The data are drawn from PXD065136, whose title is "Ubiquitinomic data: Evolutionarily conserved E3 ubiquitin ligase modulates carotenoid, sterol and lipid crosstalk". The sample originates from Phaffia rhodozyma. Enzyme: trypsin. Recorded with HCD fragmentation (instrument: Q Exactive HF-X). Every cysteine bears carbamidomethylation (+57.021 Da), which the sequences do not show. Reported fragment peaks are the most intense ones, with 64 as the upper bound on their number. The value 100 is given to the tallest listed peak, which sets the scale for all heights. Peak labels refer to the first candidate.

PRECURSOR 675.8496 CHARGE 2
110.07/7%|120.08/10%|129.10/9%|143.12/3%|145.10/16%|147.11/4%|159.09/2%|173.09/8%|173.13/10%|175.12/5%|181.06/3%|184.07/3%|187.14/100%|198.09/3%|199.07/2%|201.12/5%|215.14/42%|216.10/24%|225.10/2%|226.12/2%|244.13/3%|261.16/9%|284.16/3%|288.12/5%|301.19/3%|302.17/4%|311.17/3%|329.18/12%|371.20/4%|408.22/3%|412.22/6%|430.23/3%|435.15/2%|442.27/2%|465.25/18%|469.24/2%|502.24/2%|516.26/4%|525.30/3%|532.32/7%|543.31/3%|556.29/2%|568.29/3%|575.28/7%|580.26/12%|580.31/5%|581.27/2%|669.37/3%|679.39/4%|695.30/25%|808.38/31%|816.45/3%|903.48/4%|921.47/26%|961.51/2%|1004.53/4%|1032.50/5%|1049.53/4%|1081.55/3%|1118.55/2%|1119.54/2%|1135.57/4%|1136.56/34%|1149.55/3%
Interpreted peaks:
120.08	immonium F
129.10	y1-H2O
147.11	y1
173.13	int. LS-CO
187.14	a2
198.09	int. SQ-H2O
201.12	int. LS
215.14	b2
216.10	int. SQ
244.13	y2-NH3
261.16	y2
284.16	b3-H2O
302.17	b3
311.17	int. LSQ-H2O
329.18	int. LSQ
408.22	y3
412.22	b4-H2O
430.23	b4
435.15	int. DDGF
442.27	int. LSQL
465.25	y4
516.26	y9-H2O^2
525.30	b5-H2O
543.31	b5
695.30	y6
808.38	y7
921.47	y8
1032.50	y9-NH3
1049.53	y9
1118.55	y10-H2O
1119.54	y10-NH3
1136.56	y10
First choice: TLSQLIDDGFNK (confidence 99%)
Mass error: +1.4 ppm | Matched intensity: 75% | From protein: -domain-containing protein (A0A0F7STP6) | Protein positions: 1245-1256 | Order taken from the database: T1-L2